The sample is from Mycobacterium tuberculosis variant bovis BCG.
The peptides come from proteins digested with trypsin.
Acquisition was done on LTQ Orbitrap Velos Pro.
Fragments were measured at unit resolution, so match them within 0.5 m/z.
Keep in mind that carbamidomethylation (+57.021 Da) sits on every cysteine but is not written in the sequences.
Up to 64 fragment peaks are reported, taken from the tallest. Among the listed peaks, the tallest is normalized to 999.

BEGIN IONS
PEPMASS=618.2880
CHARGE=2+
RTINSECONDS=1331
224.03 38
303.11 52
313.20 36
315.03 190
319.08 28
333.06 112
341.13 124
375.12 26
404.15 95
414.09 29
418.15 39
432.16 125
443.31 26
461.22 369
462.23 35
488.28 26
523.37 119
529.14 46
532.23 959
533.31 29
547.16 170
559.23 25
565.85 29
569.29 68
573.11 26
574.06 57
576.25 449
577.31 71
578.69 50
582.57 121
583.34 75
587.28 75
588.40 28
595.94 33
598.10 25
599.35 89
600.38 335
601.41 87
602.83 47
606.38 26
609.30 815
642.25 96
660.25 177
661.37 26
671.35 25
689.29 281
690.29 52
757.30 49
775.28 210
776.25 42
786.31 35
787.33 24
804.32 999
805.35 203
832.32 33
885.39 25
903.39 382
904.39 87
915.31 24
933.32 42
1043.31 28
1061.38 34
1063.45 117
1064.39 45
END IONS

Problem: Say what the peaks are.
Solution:
y2: 303.11
y3: 404.15
y4: 461.22
y5: 576.25
y6: 689.29
y7: 804.32
y8: 903.39
y9: 1063.45
y9 2+: 532.23
b3: 333.06
b4: 432.16
b5: 547.16
b6: 660.25
b7: 775.28
b8: 832.32
b9: 933.32
b10: 1061.38
y5-NH3: 559.23
y6-H2O: 671.35
y7-H2O: 786.31
y8-H2O: 885.39
y9-H2O 2+: 523.37
b3-H2O: 315.03
b4-H2O: 414.09
b5-H2O: 529.14
b6-H2O: 642.25
b7-H2O: 757.30
b9-H2O: 915.31
b10-H2O: 1043.31
parent-H2O 2+: 609.30
y4 iso1: 462.23
y5 iso1: 577.31
b6 iso1: 661.37
y6 iso1: 690.29
b7 iso1: 776.25
y7 iso1: 805.35
y8 iso1: 904.39
y9 iso1: 1064.39

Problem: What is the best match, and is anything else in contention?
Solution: ATCVDLDGTQR
Est. probability: 0.99
Could also be: none

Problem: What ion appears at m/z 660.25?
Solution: m/z 660.25: b6, the first 6 residues (ATCVDL), charge 1+.

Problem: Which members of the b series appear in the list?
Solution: b3, b4, b5, b6, b7, b8, b9 and b10.